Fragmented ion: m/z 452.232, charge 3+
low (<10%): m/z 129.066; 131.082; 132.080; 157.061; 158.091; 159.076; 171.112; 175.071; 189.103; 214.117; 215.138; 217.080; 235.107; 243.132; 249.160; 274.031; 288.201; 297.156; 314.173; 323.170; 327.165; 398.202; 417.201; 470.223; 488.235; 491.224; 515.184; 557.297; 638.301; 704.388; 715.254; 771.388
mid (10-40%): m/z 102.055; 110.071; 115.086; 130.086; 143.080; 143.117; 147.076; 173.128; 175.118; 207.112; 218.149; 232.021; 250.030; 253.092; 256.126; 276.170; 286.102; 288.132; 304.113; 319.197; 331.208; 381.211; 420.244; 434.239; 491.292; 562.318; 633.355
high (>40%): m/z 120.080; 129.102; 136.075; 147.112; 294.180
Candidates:
#1 SSELAYAAAATTAK: 99%
Modifications: none; Molecular formula: C58H95N15O22; Theoretical neutral mass: 1353.6776 Da; Explained intensity: 43%; Protein's organism: Nitrospira moscoviensis; Measured neutral mass: 1353.674 Da
Labelled peaks: E immonium 102.06 | y1-H2O 129.10 | y1-NH3 130.09 | Y immonium 136.08 | a2 147.08 | y1 147.11 | b2-H2O 157.06 | b2 175.07 | int AAA 214.12 | y2 218.15 | b3-H2O 286.10 | b3 304.11 | int ELA 314.17 | y3 319.20 | b4 417.20 | y4 420.24 | b5-H2O 470.22 | b5 488.24 | y6 562.32 | y7 633.36 | y8 704.39

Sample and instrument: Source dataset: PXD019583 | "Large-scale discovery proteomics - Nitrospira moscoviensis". Derived from Nitrospira moscoviensis. Sample details: run type: fraction series; strain: M-1; genome: NZ_CP011801.1; material: cells; medium: NOB mineral salts medium with nitrite; setting: membrane bioreactor, steady state; extract: soluble protein fraction, high pH reversed-phase fractionated; fraction: high pH fraction 3. Peptides were produced with trypsin as the protease. These spectra were measured on Q Exactive.